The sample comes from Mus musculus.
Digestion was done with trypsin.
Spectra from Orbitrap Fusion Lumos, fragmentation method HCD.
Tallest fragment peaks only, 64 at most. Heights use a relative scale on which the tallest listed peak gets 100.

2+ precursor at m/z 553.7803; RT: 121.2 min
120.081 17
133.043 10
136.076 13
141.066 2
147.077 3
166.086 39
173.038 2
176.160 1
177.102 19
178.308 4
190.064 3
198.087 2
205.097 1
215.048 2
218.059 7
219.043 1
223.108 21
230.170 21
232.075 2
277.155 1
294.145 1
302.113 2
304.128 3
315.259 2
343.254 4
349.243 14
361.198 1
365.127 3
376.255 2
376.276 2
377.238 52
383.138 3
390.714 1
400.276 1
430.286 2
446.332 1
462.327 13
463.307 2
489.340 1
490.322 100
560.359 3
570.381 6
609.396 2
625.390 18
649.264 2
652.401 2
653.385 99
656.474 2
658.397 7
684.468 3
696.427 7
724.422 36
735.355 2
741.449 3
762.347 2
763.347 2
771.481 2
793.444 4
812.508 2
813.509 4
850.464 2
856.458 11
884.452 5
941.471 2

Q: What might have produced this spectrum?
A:
- (tmt)-FLYAC(cam)GF | very high, 98%

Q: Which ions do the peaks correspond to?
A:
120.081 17 imm F
133.043 10 imm C(cam)
136.076 13 imm Y
141.066 2 unassigned
147.077 3 unassigned
166.086 39 y1
173.038 2 unassigned
176.160 1 unassigned
177.102 19 unassigned
178.308 4 unassigned
190.064 3 int. C(cam)G-CO
198.087 2 unassigned
205.097 1 y2-H2O
215.048 2 unassigned
218.059 7 int. C(cam)G
219.043 1 unassigned
223.108 21 y2
230.170 21 tag ion
232.075 2 int. AC(cam)
277.155 1 int. LY
294.145 1 unassigned
302.113 2 unassigned
304.128 3 unassigned
315.259 2 unassigned
343.254 4 unassigned
349.243 14 a1
361.198 1 unassigned
365.127 3 y3-H2O
376.255 2 unassigned
376.276 2 unassigned
377.238 52 b1
383.138 3 y3
390.714 1 unassigned
400.276 1 unassigned
430.286 2 unassigned
446.332 1 unassigned
462.327 13 a2
463.307 2 unassigned
489.340 1 unassigned
490.322 100 b2
560.359 3 unassigned
570.381 6 unassigned
609.396 2 unassigned
625.390 18 a3
649.264 2 unassigned
652.401 2 unassigned
653.385 99 b3
656.474 2 unassigned
658.397 7 unassigned
684.468 3 unassigned
696.427 7 a4
724.422 36 b4
735.355 2 unassigned
741.449 3 unassigned
762.347 2 unassigned
763.347 2 unassigned
771.481 2 unassigned
793.444 4 unassigned
812.508 2 unassigned
813.509 4 unassigned
850.464 2 unassigned
856.458 11 a5
884.452 5 b5
941.471 2 b6

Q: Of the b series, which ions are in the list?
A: b1, b2, b3, b4, b5 and b6.

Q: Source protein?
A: Microsomal triglyceride transfer protein large subunit (Mttp, O08601), residues 393 to 399.

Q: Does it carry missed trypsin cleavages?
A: Zero.

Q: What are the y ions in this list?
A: y1, y2 and y3.